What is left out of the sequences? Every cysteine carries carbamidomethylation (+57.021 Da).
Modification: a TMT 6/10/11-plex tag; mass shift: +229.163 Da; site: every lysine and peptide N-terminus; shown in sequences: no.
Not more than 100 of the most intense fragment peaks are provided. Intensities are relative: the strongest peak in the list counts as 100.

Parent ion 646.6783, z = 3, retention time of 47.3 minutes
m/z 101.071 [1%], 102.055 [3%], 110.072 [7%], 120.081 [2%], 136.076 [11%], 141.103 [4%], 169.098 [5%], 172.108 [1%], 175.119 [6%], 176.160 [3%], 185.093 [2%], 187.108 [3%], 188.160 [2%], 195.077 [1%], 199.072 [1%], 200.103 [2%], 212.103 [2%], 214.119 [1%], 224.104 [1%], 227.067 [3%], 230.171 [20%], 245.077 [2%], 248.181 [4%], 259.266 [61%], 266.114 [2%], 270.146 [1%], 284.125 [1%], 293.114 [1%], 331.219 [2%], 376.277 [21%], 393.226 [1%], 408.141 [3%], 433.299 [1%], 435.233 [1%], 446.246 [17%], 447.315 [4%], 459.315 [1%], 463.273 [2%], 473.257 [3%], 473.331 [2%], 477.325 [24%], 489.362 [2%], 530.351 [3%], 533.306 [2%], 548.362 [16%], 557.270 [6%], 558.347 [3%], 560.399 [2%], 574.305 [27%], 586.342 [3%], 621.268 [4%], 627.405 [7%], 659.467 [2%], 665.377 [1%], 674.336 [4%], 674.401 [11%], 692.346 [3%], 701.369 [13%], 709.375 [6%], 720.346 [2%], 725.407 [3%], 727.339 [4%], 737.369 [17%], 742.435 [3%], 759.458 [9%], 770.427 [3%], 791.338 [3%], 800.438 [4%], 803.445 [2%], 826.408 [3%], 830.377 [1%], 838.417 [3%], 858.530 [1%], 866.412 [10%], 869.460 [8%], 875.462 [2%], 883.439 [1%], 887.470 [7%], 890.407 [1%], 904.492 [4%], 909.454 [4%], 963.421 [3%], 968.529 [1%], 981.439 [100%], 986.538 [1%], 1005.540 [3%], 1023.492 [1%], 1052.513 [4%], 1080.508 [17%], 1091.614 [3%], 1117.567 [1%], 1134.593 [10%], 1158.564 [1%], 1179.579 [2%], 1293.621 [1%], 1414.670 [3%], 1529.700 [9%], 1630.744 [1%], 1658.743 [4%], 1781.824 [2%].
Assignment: TDQYEDVVNPATK
How sure: 99%
Theoretical neutral mass: 1937.0148 Da; Mass error: -0.9 ppm; Backbone bonds with an ion: 12 of 12; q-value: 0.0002; Protein: Malonate-semialdehyde dehydrogenase (iolA, P42412); Protein positions: 20-32; Neutral mass: 1937.013 Da
Fragment annotation:
mz,ion
101.071,immonium Q
102.055,immonium E
136.076,immonium Y
141.103,internal PA-CO
169.098,internal PA
212.103,internal NP
214.119,internal VN
227.067,internal ED-H2O
230.171,whole tag
245.077,internal ED
270.146,internal PAT
293.114,internal YE
331.219,b1
376.277,y1
408.141,internal YED
446.246,b2
459.315,y2-H2O
477.325,y2
530.351,y3-H2O
548.362,y3
574.305,b3
627.405,y4-H2O
709.375,a4
720.346,b4-NH3
737.369,b4
742.435,y5-NH3
759.458,y5
838.417,a5
858.530,y6
866.412,b5
963.421,b6-H2O
981.439,b6
1052.513,a7
1080.508,b7
1179.579,b8
1293.621,b9
Probable co-eluting peptide: ENIDVSVVSM[+15.9949]PSM[+15.9949]DR (3+), giving y1 175.119, b2 473.257, b3 586.342, y5 621.268, b4 701.369, b5 800.438, b6 887.470, b7 986.538

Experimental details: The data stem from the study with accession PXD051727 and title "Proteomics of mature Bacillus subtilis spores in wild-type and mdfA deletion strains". Organism: Bacillus subtilis PY79. Conditions of this sample: strain: PY79; material: mature spores; extract: high pH reversed-phase peptide fraction; fraction: 1. Protein digestion was performed with trypsin. Tandem mass spectra were obtained on Orbitrap Fusion.